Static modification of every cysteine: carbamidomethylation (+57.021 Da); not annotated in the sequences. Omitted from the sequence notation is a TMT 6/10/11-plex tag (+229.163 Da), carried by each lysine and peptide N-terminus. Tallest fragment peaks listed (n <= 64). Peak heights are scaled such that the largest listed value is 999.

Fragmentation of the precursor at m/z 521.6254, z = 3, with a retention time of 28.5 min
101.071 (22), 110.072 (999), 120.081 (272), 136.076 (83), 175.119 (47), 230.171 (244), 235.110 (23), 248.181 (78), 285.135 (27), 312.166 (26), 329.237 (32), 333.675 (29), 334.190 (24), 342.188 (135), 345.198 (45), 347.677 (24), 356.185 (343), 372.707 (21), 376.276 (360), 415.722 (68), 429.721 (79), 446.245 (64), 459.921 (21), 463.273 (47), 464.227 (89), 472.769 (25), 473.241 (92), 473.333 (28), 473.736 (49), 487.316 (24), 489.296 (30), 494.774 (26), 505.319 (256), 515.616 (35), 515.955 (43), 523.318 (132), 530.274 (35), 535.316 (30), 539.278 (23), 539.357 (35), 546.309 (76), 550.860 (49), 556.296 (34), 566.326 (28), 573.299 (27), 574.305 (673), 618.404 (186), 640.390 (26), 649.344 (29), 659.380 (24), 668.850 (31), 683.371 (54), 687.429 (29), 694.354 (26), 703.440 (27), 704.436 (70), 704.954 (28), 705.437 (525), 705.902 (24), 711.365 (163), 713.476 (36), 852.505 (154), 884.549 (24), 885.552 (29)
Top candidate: DTQHFSLEK [very strong]
PTMs: only the fixed ones
Molecular formula: C64[13C]8H113N15[15N]2O21
Calculated mass: 1561.8506 Da
Error: +2.4 ppm
Matched intensity: 75%
From protein: DNA repair protein XRCC4 (Xrcc4, A0A8I5Y5Z6)
Measured neutral mass: 1561.854 Da
Residues whose order the peaks leave open: none
Fragment annotation:
- y1, 376.276
- y2, 505.319
- y3, 618.404
- y4, 705.437
- y5, 852.505
- b1, 345.198
- b2, 446.245
- b3, 574.305
- b4, 711.365
- b4++, 356.185
- b5++, 429.721
- y4-H2O, 687.429
- b3-H2O, 556.296
- b6-H2O++, 464.227
- a3, 546.309
- a4, 683.371
- p-H2O+++, 515.616
- p-NH3+++, 515.955
- int FS, 235.110
- int HF, 285.135
- immonium Q, 101.071
- immonium H, 110.072
- immonium F, 120.081
- tag ion, 230.171

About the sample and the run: The sample is from Rattus norvegicus. Recorded for this sample: material: adenohypophysis; multiplexed conditions: negative control and GnRH (gonadorelin) treated. Protease: trypsin. Run on Q Exactive HF, fragmented with HCD.